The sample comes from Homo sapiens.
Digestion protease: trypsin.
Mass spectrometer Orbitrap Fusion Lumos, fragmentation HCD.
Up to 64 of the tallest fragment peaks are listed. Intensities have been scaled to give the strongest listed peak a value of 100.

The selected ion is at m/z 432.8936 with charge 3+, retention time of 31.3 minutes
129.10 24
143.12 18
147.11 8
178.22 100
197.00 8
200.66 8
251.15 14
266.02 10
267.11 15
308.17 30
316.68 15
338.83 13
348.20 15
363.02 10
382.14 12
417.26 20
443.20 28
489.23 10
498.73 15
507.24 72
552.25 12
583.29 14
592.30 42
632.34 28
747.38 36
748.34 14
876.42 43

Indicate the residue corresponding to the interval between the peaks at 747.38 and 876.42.
The residue matching the gap of 129.04 is glutamate (E), residue mass 129.04.

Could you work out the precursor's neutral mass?
From (m/z − 1.00728) × 3 we get 1295.659 Da.

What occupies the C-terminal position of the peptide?
It is lysine (K).

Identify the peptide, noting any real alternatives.
LGIHEDSQNRK [0.99]

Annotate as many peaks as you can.
y8(2+) at 507.24 | y7 at 876.42 | y10(2+) at 592.30 | y6 at 747.38 | internal-GIH at 308.17 | y5 at 632.34 | y1-H2O at 129.10 | y3 at 417.26 | a2 at 143.12 | y5(2+) at 316.68 | internal-HE at 267.11 | y8-NH3(2+) at 498.73 | y10-H2O(2+) at 583.29 | internal-IH at 251.15 | internal-HED at 382.14 | y1 at 147.11

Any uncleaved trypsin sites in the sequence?
n = 1; after R10.

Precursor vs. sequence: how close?
The theoretical value, m/z 432.8933, yields a relative error of +0.6 ppm.